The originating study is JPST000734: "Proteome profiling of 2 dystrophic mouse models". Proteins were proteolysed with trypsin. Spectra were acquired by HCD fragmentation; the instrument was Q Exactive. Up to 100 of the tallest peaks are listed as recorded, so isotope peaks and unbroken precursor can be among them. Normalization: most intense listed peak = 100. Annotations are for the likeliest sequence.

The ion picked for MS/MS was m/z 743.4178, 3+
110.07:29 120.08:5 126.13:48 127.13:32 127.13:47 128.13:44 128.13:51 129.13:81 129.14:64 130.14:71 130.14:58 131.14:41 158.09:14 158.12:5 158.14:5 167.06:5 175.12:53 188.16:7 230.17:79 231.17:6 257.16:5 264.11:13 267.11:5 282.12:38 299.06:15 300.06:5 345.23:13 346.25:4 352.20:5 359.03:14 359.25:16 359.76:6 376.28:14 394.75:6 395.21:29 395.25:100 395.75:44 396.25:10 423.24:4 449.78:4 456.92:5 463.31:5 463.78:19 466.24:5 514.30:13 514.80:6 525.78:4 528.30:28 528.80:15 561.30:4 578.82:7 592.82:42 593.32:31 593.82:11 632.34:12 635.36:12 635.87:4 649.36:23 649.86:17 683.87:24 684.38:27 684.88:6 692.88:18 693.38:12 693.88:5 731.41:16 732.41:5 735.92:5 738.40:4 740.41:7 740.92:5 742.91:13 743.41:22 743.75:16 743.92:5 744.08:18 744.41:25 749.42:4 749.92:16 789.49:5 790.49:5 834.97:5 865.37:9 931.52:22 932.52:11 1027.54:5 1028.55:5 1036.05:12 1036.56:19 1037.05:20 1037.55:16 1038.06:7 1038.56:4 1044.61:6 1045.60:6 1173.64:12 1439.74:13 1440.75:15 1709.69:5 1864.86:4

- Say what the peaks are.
  y1 175.12, y3 345.23, y5 561.30, y6 632.34, y7 731.41, y9 931.52, y10 1044.61, y11 1173.64, y13 1439.74, b3 789.49, b3++ 395.25, b4++ 463.78, b5++ 528.30, b6++ 592.82, b7++ 649.36, b8++ 692.88, b9++ 749.42, y1-NH3 158.09, y2-NH3 257.16, y10-NH3++ 514.30, y11-NH3++ 578.82, b8-H2O++ 683.87, b8-NH3++ 684.38, b9-H2O++ 740.41, prec+++ 743.41, int(HE) 267.11, immonium H 110.07, tag ion 230.17, reporter ion 126.13, reporter ion 127.13, reporter ion 127.13, reporter ion 128.13, reporter ion 128.13, reporter ion 129.13, reporter ion 129.14, reporter ion 130.14, reporter ion 130.14, reporter ion 131.14, tag ion M+1 231.17, b3++ M+1 395.75, b3++ M+2 396.25, y10-NH3++ M+1 514.80, b5++ M+1 528.80, b6++ M+1 593.32, b6++ M+2 593.82, b7++ M+1 649.86, b8-NH3++ M+1 684.88, b8++ M+1 693.38, b8++ M+2 693.88, y7 M+1 732.41, b9-H2O++ M+1 740.92, prec+++ M+1 743.75, prec+++ M+2 744.08, b3 M+1 790.49, y9 M+1 932.52, y10 M+1 1045.60, y13 M+1 1440.75

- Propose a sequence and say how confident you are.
  * (+229.16)-SK(+229.16)DHEELSLVASEAVR [0.99]

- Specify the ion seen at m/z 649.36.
  What appears at m/z 649.36 is b7++, namely the first 7 residues (SKDHEEL), charge 2+.

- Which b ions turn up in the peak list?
  b3, b4, b5, b6, b7, b8 and b9.